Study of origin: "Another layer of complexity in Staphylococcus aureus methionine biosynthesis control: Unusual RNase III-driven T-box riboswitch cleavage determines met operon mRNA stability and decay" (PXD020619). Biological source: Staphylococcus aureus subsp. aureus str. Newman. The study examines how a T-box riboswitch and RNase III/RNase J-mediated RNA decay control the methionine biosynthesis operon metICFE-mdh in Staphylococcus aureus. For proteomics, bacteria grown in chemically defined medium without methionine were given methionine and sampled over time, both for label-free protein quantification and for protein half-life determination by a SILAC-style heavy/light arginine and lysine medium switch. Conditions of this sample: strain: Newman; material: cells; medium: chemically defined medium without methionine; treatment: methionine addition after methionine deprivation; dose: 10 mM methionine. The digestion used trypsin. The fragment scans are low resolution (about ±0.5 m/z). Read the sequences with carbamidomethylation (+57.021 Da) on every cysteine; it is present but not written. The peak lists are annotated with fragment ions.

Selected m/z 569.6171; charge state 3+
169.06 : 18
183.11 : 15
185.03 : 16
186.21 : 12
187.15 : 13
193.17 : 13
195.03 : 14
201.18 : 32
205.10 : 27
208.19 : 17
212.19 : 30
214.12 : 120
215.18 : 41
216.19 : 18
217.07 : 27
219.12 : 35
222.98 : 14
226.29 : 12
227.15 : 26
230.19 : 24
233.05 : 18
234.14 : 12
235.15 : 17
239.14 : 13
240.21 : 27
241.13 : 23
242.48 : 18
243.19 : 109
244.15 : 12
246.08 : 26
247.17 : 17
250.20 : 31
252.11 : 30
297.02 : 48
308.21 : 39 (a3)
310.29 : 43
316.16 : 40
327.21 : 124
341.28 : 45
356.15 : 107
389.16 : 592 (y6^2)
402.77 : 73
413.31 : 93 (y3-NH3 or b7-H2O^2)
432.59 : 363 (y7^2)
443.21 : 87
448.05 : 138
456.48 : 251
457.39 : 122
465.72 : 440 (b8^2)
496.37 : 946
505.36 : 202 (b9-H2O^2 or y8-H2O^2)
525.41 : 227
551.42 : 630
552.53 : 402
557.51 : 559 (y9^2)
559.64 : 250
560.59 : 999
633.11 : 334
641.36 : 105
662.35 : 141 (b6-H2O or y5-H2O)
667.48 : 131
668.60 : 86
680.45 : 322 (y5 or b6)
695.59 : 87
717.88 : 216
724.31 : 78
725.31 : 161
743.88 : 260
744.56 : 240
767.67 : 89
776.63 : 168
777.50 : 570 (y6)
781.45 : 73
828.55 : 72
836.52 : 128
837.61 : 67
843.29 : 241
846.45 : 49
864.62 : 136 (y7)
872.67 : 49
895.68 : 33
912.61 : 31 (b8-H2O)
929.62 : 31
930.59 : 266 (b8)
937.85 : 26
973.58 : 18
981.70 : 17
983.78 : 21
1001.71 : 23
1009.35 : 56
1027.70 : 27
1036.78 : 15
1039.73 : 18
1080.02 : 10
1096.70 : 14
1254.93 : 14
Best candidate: K(+8)AQQESYSPYSQFK(+8) [confident, 99%]
PTMs: a heavy SILAC label on K1 and a heavy SILAC label on K14
Formula: C64[13C]12H111N15[15N]4O25
Precursor error: +0.7 ppm
Explained intensity: 31%
Bonds covered: 3 of 13
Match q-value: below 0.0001
Protein: Cytidine deaminase (NWMN_1471, A0A0H3K8E4)
Position in protein: 13-26